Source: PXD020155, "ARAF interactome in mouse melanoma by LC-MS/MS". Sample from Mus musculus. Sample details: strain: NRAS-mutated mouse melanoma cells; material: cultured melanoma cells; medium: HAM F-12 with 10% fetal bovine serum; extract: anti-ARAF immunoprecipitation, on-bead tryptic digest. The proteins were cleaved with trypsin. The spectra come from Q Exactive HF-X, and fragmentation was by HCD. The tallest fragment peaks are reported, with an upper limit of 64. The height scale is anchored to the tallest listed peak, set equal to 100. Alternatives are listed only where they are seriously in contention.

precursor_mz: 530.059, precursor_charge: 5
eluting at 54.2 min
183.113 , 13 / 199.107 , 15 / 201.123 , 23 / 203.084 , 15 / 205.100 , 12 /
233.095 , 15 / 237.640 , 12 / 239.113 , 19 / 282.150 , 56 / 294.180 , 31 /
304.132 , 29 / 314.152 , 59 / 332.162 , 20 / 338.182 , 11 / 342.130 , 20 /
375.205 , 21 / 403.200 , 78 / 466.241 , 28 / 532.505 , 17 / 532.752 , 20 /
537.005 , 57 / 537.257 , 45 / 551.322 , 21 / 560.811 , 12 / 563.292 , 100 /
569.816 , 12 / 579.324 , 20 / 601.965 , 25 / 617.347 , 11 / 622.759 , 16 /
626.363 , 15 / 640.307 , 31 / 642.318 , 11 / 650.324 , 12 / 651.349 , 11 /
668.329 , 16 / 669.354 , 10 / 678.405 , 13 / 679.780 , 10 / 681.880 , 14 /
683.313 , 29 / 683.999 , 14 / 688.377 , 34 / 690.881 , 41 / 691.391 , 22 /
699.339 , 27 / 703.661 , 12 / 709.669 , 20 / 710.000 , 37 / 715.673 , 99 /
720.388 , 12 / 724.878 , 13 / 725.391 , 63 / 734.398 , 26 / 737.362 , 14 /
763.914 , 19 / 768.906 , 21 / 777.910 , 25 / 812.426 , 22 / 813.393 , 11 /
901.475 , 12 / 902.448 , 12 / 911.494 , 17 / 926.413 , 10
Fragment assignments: 294.180 -> y2 +FK, 551.322 -> y4 +KE, 688.377 -> y5 +H, 902.448 -> y15 2+, 601.965 -> y15 3+, 640.307 -> y16 3+ +D, 683.313 -> y17 3+ +E, 715.673 -> y18 3+ +P, 201.123 -> b2 +VT, 332.162 -> b3 +M, 403.200 -> b4 +A, 183.113 -> b2-H2O, 314.152 -> b3-H2O, 699.339 -> b13-H2O 2+, 375.205 -> a4, 304.132 -> int TMA, 342.130 -> int PED
Shortlist: {"VTMAVPEDLREACSNENVHKEFK": 0.99}
Modified residues: none | Calculated mass: 2645.2578 Da | Cleavages seen: 10 of 22 | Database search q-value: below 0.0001 | Protein's organism: Mus musculus | Residues the ladder does not order: V1-T2, L9-V18, K20-E21, F22-K23